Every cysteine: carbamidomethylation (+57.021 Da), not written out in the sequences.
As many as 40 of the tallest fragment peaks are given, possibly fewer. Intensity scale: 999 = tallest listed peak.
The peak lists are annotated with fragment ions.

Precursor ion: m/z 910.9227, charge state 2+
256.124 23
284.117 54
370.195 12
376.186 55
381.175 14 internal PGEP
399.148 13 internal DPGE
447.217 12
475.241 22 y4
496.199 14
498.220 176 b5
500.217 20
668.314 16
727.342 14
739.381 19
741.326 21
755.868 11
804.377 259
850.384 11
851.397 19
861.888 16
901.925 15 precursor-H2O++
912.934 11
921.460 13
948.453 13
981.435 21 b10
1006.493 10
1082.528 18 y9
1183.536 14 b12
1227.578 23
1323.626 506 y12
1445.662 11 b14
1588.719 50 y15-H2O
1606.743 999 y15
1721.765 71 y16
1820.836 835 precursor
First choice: VDPGEPGSIETTYVDNK, probability 90%
PTMs: none | Elemental formula: C78H121N19O31 | Error: -9.2 ppm | Backbone bonds with an ion: 8 of 16 | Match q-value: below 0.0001 | Protein: Succinylglutamate desuccinylase/Aspartoacylase catalytic domain-containing protein (PDIGIT_LOCUS9555, A0A9W4XPX7) | Location: 224-240 | Precursor neutral mass: 1819.831 Da

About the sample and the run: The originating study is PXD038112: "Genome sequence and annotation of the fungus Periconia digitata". Source organism: Periconia digitata. The sample: strain: Y3 (CNCM I-4278); material: mycelium. Digestion: trypsin. Instrument for these spectra: timsTOF Pro.